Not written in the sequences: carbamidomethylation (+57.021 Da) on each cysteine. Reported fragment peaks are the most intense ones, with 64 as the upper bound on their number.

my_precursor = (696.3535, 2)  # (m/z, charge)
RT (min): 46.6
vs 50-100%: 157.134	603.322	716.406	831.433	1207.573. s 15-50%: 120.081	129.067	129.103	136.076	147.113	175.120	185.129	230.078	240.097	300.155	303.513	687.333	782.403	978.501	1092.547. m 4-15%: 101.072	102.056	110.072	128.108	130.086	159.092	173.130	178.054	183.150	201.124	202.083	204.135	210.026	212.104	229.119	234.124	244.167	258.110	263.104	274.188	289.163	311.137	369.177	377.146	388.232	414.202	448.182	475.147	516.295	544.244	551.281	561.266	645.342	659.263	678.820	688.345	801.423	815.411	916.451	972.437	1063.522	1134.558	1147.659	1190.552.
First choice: AIDNFDLSQNVR, 99%
Molecular formula: C59H94N18O21; Explained intensity: 61%; Backbone bonds with an ion: 10 of 11; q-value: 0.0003; Protein match: RNA polymerase sigma factor (DFP98_1033, A0A3D9KJU5); Measured neutral mass: 1390.692 Da
Assigned peaks: 157.13: a2 | 831.43: y7 | 603.32: y5 | 1207.57: y10 | 716.41: y6 | 120.08: immonium F | 185.13: b2 | 175.12: y1 | 978.50: y8 | 230.08: internal DN | 1092.55: y9 | 300.16: b3 | 561.27: b5 | 1190.55: y10-NH3 | 388.23: y3 | 516.30: y4 | 101.07: immonium Q | 263.10: internal FD | 201.12: internal LS | 202.08: internal DN-CO | 414.20: b4 | 173.13: internal LS-CO | 377.15: internal DNF | 229.12: internal ID | 659.26: b6-NH3 | 274.19: y2 | 544.24: b5-NH3

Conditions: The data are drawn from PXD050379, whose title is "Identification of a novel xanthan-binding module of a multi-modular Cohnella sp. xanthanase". The sample was taken from Cohnella sp. Recorded for this sample: strain: 56 VKM B-36720; genome: JAZDQE000000000; material: culture supernatant (secretome); extract: in-gel tryptic digest. Digestion was done with trypsin. Tandem mass spectra were obtained on Q Exactive HF by means of HCD fragmentation.